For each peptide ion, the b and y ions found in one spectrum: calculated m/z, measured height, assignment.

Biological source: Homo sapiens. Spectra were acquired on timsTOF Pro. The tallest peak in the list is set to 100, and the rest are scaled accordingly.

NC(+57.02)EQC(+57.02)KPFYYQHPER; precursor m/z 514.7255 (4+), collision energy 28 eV
275.081, 46% b2
401.214, 41% y3
404.123, 67% b3
415.201, 51% y6 2+
496.733, 13% y7 2+
532.182, 40% b4
538.273, 75% y4
570.267, 55% y8 2+
618.793, 45% y9 2+
666.332, 83% y5
820.308, 33% b6
826.886, 53% y12 2+
829.395, 100% y6
891.407, 34% y13 2+
992.458, 77% y7
1064.429, 29% b8
1139.527, 21% y8
1236.580, 31% y9

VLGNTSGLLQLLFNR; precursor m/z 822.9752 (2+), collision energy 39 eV
213.160, 82% b2
289.162, 36% y2
436.230, 78% y3
485.272, 75% b5
549.314, 82% y4
572.304, 46% b6
629.325, 36% b7
662.398, 51% y5
790.457, 100% y6
855.493, 44% b9
903.541, 45% y7
983.552, 36% b10
1016.625, 29% y8
1073.647, 41% y9
1096.636, 54% b11
1160.679, 65% y10
1209.720, 76% b12
1261.726, 35% y11

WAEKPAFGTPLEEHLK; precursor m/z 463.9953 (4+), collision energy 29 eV
260.197, 77% y2
328.174, 89% y5 2+
397.256, 63% y3
433.243, 100% y7 2+
444.224, 61% b8 2+
526.298, 84% y4
612.314, 45% b5
655.341, 49% y5
669.856, 51% y12 2+
768.425, 92% y6
830.420, 38% b7
865.478, 49% y7
988.489, 36% b9
1023.547, 73% y9